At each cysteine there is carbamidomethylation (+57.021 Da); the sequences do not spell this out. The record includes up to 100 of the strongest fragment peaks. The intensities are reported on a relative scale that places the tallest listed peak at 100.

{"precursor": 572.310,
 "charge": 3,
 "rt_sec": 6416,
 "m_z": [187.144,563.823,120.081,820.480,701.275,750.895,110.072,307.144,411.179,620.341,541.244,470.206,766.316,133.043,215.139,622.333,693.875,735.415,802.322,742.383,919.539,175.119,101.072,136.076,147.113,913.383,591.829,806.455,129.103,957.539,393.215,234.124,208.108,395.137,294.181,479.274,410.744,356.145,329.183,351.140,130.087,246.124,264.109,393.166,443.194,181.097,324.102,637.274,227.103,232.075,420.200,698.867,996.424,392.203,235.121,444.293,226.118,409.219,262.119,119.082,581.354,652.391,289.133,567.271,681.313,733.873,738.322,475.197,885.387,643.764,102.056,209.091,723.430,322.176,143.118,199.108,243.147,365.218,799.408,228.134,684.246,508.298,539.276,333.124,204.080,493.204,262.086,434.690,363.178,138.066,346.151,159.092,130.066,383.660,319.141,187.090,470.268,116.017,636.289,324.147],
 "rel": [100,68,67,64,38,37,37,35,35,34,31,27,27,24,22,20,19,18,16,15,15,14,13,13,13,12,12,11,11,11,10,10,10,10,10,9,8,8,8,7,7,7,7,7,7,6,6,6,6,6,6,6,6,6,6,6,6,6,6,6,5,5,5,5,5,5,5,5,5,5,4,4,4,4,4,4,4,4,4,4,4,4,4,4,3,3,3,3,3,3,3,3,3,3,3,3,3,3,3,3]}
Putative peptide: TLNFGPQHPAAHGVLR (0.99)
Mods: none | Formula: C77H119N25O20 | Calculated mass: 1713.9063 Da | Protein: NADH dehydrogenase [ubiquinone] iron-sulfur protein 2, mitochondrial (NDUFS2, O75306) | Protein positions: 81-96 | Residues whose order the peaks leave open: T1-L2, P6-Q7, G13-L15
Peak annotations:
| m/z | ion |
|---|---|
| 187.144 | a2 |
| 120.081 | imm. F |
| 820.480 | y8 |
| 750.895 | y14^2 |
| 110.072 | imm. H |
| 620.341 | y12^2 |
| 215.139 | b2 |
| 693.875 | y13^2 |
| 742.383 | y14-17^2 |
| 175.119 | y1 |
| 101.072 | imm. Q |
| 591.829 | y11^2 |
| 957.539 | y9 |
| 479.274 | y9^2 |
| 410.744 | y8^2 |
| 329.183 | b3 |
| 420.200 | int(GPQH) |
| 444.293 | y4 |
| 581.354 | y5 |
| 652.391 | y6 |
| 723.430 | y7 |
| 363.178 | int(PQH) |
| 319.141 | int(NFG) |

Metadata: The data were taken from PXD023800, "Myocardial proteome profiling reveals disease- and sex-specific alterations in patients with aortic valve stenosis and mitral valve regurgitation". The origin of the sample is Homo sapiens. Conditions of this sample: run type: pooled QC; method: Q Exactive HF-X, label-free data-dependent acquisition, unfractionated. Proteins were proteolysed with trypsin. Fragmented using HCD.